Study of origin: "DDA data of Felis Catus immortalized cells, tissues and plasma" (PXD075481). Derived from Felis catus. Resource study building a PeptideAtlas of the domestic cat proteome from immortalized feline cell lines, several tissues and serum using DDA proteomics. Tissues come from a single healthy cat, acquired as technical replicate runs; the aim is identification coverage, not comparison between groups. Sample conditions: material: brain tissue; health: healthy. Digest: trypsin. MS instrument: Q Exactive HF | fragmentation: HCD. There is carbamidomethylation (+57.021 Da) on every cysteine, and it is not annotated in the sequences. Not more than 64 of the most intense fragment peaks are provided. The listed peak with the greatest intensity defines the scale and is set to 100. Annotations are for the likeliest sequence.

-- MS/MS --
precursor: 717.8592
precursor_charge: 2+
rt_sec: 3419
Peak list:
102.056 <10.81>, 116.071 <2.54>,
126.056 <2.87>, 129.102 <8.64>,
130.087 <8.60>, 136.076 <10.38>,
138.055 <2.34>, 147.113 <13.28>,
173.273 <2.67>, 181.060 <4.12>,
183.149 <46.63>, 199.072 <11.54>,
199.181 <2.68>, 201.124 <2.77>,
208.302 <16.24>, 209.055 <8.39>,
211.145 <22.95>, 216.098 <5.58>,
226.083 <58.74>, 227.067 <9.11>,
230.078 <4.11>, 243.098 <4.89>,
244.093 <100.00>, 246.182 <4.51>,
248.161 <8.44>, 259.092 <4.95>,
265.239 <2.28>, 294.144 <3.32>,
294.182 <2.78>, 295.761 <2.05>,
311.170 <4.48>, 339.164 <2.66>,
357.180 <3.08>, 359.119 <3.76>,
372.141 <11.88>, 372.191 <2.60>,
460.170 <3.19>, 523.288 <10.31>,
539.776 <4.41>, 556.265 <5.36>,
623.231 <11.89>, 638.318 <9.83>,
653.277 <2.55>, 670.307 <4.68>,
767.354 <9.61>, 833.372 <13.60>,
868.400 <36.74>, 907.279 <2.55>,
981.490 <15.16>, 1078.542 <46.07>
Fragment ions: 147.113 is y1; 246.182 is y2; 523.288 is y4; 638.318 is y5; 767.354 is y6; 868.400 is y7; 981.490 is y8; 1078.542 is y9; 539.776 is y9^2+; 244.093 is b2; 357.180 is b3; 129.102 is y1-H2O; 130.087 is y1-NH3; 226.083 is b2-H2O; 227.067 is b2-NH3; 339.164 is b3-H2O; 102.056 is a1; 216.098 is a2; 183.149 is int. LP-CO; 211.145 is int. LP; 230.078 is int. DN; 359.119 is int. EDN; 460.170 is int. TEDN; 556.265 is int. PITED; 670.307 is int. PITEDN; 136.076 is imm. Y
Rank 1: ENLPITEDNYVK
Confidence in the match: very strong
Other candidates: n/a
Modified residues: none | Molecular formula: C63H99N15O23 | Precursor error: +0.0 ppm | Explained intensity: 77% | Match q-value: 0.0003 | Protein match: Enoyl reductase (ER) domain-containing protein (CRYZL1, A0ABI7YV18) | Taxon: Felis catus | Observed mass: 1433.704 Da